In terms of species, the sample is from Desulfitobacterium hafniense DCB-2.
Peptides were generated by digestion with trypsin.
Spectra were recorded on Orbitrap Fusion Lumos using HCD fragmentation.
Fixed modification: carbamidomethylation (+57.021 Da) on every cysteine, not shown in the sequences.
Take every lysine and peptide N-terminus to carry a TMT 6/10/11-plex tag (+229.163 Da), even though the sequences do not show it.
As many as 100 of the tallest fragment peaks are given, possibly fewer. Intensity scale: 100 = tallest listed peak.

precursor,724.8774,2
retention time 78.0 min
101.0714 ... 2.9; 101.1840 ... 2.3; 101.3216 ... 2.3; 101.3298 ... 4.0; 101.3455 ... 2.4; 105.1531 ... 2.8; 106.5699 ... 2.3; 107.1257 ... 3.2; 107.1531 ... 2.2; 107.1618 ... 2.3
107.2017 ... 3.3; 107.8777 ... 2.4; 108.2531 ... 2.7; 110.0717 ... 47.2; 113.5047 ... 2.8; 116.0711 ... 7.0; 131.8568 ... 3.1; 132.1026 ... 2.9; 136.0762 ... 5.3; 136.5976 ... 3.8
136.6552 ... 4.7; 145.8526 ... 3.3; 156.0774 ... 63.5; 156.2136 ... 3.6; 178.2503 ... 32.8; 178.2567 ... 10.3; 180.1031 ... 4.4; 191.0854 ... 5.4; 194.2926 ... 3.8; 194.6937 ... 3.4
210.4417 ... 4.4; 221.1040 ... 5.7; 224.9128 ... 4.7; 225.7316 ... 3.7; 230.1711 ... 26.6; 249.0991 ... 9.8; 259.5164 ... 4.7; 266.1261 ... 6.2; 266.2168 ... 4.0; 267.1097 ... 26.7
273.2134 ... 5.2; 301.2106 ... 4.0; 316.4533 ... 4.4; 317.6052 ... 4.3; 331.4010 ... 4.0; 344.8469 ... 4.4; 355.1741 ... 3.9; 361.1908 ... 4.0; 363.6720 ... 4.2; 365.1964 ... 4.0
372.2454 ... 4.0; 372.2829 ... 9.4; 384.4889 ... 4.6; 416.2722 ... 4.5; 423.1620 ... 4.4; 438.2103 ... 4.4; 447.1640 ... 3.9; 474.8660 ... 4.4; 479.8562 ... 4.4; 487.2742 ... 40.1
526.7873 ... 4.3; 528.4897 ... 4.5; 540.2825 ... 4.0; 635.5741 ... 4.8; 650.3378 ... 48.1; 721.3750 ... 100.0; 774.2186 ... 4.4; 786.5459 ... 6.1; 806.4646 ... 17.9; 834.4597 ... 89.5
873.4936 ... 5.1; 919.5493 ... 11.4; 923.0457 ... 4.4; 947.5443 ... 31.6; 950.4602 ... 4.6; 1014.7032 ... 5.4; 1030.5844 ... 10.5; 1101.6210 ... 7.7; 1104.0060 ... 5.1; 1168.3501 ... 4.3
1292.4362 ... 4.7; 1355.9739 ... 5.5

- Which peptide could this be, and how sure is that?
  #1 AADYALIM[Oxidation]AQH (high, 99%)

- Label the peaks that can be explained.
  y1 156.0774, y3 355.1741, b1 301.2106, b2 372.2454, b3 487.2742, b4 650.3378, b5 721.3750, b6 834.4597, b7 947.5443, y2-H2O 266.1261, y2-NH3 267.1097, y4-CH4SO 438.2103, b8-CH4SO 1030.5844, b9-CH4SO 1101.6210, a1 273.2134, a6 806.4646, a7 919.5493, immonium Q 101.0714, immonium H 110.0717, immonium Y 136.0762, intact tag 230.1711

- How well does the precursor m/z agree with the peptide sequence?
  Theoretical m/z = 724.8739, thus error = +4.8 ppm.

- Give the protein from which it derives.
  UspA domain protein (Dhaf_4616, B8FXL6), residues 18 to 28.

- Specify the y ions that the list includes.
  y1 and y3.

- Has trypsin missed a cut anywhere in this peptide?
  No site was missed.